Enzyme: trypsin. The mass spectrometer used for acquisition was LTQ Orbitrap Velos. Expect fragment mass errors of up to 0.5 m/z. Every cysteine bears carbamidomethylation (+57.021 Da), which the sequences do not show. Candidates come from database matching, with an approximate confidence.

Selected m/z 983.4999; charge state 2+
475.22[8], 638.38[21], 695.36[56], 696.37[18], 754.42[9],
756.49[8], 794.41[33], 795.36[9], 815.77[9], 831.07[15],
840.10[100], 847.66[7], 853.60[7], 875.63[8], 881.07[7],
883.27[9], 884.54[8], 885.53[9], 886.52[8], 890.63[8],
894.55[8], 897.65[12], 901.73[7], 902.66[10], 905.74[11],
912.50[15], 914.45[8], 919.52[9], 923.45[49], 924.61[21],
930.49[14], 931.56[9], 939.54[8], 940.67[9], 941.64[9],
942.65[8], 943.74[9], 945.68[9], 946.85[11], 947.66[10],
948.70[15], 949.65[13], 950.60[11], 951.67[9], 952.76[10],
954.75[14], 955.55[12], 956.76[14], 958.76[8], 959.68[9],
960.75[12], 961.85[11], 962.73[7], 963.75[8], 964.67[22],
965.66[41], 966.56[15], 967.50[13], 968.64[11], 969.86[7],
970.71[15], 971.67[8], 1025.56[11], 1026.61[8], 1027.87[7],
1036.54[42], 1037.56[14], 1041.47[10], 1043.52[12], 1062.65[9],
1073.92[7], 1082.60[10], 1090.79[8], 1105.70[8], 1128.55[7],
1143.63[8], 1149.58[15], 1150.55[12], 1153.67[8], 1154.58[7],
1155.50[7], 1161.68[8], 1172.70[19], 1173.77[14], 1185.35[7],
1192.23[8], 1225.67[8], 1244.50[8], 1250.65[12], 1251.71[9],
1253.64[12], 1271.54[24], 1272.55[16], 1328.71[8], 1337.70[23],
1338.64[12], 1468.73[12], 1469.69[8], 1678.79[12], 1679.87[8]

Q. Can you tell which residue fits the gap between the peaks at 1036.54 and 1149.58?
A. The spacing of 113.04 matches leucine or isoleucine (L/I), whose residue mass is 113.08.

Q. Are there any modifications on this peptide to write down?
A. No, there is none to report.

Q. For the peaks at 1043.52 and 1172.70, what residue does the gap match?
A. A residue mass of 129.04, that of glutamate (E), matches the observed gap of 129.18.

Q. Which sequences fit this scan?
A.
  WTPIMSTLLEVGYDNVK	99%

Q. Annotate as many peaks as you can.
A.
y4: 475.22
y5: 638.38
y6: 695.36
y6 M+1: 696.37
y7: 794.41
y7 M+1: 795.36
y15++: 840.10
y16++: 890.63
b8-H2O: 912.50
y8: 923.45
y8 M+1: 924.61
b8: 930.49
b8 M+1: 931.56
b9-H2O: 1025.56
b9-H2O M+1: 1026.61
y9: 1036.54
y9 M+1: 1037.56
b9: 1043.52
y10: 1149.58
y10 M+1: 1150.55
b10: 1172.70
b10 M+1: 1173.77
y11: 1250.65
y11 M+1: 1251.71
b11-H2O: 1253.64
b12: 1328.71
y12: 1337.70
y12 M+1: 1338.64
y13: 1468.73
y13 M+1: 1469.69
y15: 1678.79
y15 M+1: 1679.87